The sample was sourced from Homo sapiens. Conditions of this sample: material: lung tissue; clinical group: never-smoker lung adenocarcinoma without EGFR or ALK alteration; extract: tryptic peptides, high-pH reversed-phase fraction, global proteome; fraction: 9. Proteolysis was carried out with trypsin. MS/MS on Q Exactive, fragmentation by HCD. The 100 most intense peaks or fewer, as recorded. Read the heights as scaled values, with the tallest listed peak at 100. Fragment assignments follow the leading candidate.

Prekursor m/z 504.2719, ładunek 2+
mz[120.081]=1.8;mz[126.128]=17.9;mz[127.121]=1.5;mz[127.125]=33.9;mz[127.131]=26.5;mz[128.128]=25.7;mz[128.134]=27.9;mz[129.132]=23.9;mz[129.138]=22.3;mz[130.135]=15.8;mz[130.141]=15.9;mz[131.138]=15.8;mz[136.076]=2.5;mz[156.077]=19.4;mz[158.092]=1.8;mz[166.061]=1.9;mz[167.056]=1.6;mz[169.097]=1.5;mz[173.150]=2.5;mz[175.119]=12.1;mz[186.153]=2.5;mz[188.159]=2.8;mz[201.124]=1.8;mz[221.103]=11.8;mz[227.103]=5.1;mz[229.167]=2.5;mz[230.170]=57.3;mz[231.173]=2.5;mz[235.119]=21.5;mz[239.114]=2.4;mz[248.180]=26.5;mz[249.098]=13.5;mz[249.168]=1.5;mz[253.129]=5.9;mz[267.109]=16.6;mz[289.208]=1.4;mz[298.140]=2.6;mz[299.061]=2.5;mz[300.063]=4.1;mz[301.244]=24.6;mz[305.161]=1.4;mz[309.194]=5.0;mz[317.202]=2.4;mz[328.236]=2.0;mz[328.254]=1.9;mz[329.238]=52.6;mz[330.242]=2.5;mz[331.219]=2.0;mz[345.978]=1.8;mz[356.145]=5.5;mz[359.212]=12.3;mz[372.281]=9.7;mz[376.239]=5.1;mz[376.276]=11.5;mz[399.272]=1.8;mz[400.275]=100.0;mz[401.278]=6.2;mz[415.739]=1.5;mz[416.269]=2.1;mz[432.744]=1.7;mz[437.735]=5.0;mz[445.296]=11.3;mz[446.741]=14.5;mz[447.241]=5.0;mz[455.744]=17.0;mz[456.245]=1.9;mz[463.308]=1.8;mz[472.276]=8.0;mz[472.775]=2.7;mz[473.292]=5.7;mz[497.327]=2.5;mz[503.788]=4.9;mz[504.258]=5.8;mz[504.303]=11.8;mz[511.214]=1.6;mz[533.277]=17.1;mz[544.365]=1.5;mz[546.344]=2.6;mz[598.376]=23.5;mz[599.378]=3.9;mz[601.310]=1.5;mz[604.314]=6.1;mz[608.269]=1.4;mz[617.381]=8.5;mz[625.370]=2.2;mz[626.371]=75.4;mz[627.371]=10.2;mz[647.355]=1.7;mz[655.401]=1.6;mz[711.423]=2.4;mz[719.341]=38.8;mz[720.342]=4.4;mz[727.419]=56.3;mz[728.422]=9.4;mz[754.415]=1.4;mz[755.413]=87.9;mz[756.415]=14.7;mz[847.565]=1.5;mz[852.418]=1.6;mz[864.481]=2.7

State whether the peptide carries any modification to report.
Yes, the following: a TMT 6/10/11-plex tag on the N-terminus.

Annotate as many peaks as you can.
reporter (126.128), reporter (127.121), reporter (127.125), reporter (127.131), reporter (128.128), reporter (128.134), reporter (129.132), reporter (129.138), reporter (130.135), reporter (130.141), reporter (131.138), int(AP) (169.097), int(PE) (227.103), cleaved tag (230.170), cleaved tag 13C (231.173), y2-H2O (235.119), int(EH-CO) (239.114), int(EH-H2O) (249.098), y2 (253.129), int(EH) (267.109), int(APE) (298.140), a1 (301.244), b1 (329.238), b1 13C (330.242), int(PEE) (356.145), a2 (372.281), b2 (400.275), b2 13C (401.278), b6-H2O²⁺ (437.735), b6²⁺ (446.741), b6²⁺ 13C (447.241), b3 (497.327), y4 (511.214), a4 (598.376), a4 13C (599.378), y5 (608.269), b4 (626.371), b4 13C (627.371), a5 (727.419), a5 13C (728.422), b5 (755.413), b5 13C (756.415)

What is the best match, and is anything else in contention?
(tmt)-VAPEEHP
Reliability: fairly high, 95%

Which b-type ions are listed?
b1, b2, b3, b4, b5 and b6.

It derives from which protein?
Actin, cytoplasmic 2 (ACTG1, P63261), residues 96 to 102 (shared; other genes: 10).

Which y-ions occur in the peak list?
y2, y4 and y5.